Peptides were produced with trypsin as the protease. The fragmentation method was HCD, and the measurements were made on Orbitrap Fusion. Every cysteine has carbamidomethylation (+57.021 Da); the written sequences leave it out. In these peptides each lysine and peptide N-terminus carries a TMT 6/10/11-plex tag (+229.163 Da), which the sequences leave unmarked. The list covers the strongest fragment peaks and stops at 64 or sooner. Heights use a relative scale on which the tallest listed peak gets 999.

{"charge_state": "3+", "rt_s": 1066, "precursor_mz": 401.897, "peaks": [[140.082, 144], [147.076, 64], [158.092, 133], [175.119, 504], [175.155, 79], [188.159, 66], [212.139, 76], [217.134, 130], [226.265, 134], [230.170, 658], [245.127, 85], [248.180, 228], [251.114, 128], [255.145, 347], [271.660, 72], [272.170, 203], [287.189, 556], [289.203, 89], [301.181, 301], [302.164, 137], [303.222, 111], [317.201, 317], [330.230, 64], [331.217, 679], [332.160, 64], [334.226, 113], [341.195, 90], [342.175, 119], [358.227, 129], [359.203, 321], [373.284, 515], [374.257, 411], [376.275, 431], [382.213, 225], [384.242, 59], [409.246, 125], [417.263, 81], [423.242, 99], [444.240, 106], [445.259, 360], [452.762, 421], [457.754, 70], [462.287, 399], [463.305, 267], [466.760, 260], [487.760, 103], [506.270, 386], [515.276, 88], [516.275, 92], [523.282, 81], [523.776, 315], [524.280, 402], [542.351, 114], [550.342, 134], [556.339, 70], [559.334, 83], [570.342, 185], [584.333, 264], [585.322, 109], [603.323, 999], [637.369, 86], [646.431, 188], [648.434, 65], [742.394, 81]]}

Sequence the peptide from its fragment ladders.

Neutral precursor mass: 1202.669 Da, from m/z 401.897 at charge 3+.

Beginning at water plus a proton (19.018), read the y ions from the C-terminus:
y1 175.119: +156.101 = R
y2 272.170: +97.051 = P
y3 359.203: +87.033 = S
y4 506.270: +147.067 = F
y5 603.323: +97.053 = P
The last y ion falls 600.35 short of MH+, which corresponds to residues left unassigned

b ladder from the N-terminus, baseline proton = 1.007:
b1 317.201: +316.194 = S with the terminal +229.16
b2 445.259: +128.058 = Q

Between the cleavages of b 445.259 and y 603.323, by the precursor mass: 156.10 = R

Peptide: SQRPFSPR | calculated mass: 1202.672 Da.

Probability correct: 0.99
Explained peaks:
- y1 +R, 175.119
- y2 +P, 272.170
- y3 +S, 359.203
- y4 +F, 506.270
- y5 +P, 603.323
- y5++, 302.164
- y7++ +QR, 444.240
- b1 +S, 317.201
- b2 +Q, 445.259
- b3++ +R, 301.181
- b5++ +PF, 423.242
- b6++ +S, 466.760
- y1-NH3, 158.092
- y2-NH3, 255.145
- y3-H2O, 341.195
- y3-NH3, 342.175
- y4-NH3++, 245.127
- y6-NH3, 742.394
- b3-NH3, 584.333
- b6-H2O++, 457.754
- a1, 289.203
- a2, 417.263
- int(PFS), 332.160
- whole tag, 230.170